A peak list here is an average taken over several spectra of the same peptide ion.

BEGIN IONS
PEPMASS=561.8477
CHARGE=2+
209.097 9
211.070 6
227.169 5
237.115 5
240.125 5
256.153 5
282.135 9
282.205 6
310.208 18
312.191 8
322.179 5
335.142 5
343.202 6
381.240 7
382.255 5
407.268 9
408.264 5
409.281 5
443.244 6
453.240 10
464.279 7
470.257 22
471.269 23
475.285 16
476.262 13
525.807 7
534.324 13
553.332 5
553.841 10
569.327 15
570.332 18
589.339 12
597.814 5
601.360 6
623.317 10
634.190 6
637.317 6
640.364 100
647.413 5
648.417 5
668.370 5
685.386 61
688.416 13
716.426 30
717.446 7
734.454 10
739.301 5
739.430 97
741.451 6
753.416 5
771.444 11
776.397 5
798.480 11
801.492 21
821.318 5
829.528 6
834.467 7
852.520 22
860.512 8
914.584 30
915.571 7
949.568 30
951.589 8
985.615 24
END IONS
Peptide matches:
#1 HAIIVLSIEK | 80%
#2 HAILVLSIEK | 15%
Leucine and isoleucine cannot be told apart here.
Explained peaks for the first candidate: y8 914.584, b7-H2O 716.426, y9 985.615, y7 801.492, b5 534.324, y4 476.262, y6 688.416, y5 589.339, b7 734.454, b2 209.097, b8-H2O 829.528, internal LSIE 443.244, b3 322.179, precursor-NH3^2+ 553.332, b6 647.413

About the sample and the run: The specimen is from Zea mays. Fragmentation was done with CID.